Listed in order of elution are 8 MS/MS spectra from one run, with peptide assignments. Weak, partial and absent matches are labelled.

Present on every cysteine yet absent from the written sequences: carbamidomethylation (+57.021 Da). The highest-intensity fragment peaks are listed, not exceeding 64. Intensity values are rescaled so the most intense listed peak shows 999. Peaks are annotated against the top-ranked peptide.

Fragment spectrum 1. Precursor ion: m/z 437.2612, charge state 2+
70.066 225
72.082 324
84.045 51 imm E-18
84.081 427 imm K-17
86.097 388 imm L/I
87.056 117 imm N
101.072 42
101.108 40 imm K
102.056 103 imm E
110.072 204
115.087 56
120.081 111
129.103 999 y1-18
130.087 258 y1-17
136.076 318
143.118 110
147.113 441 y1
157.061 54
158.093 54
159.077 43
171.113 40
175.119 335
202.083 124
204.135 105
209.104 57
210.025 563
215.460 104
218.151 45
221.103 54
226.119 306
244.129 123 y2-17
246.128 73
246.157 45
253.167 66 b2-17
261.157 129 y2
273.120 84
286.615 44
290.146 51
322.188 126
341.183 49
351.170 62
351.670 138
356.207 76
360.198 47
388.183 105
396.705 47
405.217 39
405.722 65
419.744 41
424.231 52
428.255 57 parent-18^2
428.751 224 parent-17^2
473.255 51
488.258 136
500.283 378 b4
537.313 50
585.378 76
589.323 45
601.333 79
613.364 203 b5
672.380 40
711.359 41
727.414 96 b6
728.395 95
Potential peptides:
- LRTEINK, 25%
- something unlisted, 75%
Precursor neutral mass: 872.508 Da

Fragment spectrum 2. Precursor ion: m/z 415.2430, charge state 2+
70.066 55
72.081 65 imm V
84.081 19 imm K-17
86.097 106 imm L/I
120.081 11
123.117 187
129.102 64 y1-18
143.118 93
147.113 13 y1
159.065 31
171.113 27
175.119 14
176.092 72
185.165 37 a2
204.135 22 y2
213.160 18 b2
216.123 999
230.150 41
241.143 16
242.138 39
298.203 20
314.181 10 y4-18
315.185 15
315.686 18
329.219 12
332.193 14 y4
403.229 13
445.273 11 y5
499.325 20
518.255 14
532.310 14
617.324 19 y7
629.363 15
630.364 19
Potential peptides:
- VLGDIGAGK, 45%
- LVGVEAGGK, 40%
- something unlisted, 15%
Precursor neutral mass: 828.471 Da

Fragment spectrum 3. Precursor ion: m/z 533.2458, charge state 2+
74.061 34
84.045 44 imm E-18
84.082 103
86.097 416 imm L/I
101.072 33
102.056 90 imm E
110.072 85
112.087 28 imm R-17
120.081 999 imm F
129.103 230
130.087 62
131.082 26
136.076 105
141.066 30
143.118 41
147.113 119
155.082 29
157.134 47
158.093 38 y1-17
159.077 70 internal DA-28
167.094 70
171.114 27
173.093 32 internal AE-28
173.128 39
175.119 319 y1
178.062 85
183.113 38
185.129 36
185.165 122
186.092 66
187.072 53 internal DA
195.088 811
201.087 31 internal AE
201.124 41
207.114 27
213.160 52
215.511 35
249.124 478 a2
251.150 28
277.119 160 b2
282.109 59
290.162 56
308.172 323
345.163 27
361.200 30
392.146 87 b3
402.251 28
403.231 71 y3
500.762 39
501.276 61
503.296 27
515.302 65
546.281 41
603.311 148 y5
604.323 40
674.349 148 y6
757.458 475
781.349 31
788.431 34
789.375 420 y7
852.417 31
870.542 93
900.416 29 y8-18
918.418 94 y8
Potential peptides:
- FEDAAELDR, 90%
Modified residues: none; Monoisotopic mass: 1064.4775 Da; Backbone bonds with an ion: 6 of 8; Precursor neutral mass: 1064.477 Da

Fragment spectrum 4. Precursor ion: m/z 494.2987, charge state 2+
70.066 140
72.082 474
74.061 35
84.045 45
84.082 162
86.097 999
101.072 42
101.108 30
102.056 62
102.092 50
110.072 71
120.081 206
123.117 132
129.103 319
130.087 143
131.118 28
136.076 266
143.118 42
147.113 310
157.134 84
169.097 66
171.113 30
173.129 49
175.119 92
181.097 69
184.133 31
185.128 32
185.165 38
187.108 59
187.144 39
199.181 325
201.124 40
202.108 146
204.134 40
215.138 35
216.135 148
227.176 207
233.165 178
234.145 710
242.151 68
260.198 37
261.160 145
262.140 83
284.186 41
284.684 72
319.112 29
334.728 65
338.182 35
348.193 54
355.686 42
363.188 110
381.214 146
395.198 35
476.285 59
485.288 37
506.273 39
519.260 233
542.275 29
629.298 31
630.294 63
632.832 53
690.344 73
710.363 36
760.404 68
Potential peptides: no reliable match
Precursor neutral mass: 986.583 Da

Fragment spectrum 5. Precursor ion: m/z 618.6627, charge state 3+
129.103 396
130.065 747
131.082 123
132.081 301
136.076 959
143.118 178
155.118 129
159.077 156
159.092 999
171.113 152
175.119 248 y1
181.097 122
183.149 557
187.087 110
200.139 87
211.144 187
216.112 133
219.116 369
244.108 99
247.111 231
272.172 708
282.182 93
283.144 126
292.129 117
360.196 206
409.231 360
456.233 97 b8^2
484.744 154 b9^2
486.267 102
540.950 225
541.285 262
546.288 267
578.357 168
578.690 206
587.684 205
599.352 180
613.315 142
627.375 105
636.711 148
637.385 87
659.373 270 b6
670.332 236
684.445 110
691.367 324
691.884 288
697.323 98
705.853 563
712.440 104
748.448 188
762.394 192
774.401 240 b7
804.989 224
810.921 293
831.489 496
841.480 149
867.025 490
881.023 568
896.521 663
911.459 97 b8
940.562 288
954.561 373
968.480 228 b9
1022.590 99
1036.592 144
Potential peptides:
- LFGQGRDHGRLIVDDR, 30%
- something unlisted, 70%
Precursor neutral mass: 1852.966 Da

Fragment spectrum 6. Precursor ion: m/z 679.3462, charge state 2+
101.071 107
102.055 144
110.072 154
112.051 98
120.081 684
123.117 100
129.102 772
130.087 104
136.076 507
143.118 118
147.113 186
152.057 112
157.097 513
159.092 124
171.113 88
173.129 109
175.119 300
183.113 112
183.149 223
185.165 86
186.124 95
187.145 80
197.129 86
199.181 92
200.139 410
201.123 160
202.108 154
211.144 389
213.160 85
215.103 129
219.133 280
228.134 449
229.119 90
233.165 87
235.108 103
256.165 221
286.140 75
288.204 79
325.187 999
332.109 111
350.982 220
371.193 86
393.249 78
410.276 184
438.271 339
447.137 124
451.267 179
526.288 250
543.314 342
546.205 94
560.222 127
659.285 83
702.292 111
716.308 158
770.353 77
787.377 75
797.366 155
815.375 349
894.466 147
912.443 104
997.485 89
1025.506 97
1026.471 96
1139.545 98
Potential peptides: not identified
Precursor neutral mass: 1356.678 Da

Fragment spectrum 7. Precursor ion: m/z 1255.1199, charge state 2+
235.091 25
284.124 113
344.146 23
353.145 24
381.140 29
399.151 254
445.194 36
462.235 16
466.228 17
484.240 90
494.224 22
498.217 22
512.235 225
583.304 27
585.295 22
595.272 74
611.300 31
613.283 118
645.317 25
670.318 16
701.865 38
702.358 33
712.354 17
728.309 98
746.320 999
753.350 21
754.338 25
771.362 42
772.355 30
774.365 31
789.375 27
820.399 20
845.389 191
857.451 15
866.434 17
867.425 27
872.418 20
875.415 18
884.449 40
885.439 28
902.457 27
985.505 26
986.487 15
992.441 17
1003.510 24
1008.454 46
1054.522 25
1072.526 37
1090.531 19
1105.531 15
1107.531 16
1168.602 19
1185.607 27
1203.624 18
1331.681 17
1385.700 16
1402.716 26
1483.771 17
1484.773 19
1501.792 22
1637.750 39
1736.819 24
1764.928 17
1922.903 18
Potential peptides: none found
Precursor neutral mass: 2508.225 Da

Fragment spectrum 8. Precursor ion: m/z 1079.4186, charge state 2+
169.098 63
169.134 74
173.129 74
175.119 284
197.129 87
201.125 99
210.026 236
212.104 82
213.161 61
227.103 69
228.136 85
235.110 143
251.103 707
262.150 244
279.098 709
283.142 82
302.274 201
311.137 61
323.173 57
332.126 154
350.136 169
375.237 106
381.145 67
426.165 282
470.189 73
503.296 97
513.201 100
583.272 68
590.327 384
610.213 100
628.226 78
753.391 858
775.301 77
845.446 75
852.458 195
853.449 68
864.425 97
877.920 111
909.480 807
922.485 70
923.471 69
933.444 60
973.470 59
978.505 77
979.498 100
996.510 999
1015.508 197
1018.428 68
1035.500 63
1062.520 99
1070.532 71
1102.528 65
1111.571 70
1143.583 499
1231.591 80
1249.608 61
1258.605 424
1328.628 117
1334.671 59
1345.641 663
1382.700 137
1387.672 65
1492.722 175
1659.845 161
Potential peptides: unassigned
Precursor neutral mass: 2156.823 Da

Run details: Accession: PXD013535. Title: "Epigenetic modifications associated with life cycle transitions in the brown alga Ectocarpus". Biological source: Ectocarpus siliculosus. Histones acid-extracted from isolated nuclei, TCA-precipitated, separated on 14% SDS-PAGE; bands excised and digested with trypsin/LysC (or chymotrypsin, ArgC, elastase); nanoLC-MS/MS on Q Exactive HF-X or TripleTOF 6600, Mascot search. Conditions of this sample: strain: Ec32; material: histones from isolated nuclei; extract: acid-extracted histones, SDS-PAGE gel band, protease digest. The peptides come from proteins digested with trypsin. Acquisition: HCD on Q Exactive HF-X.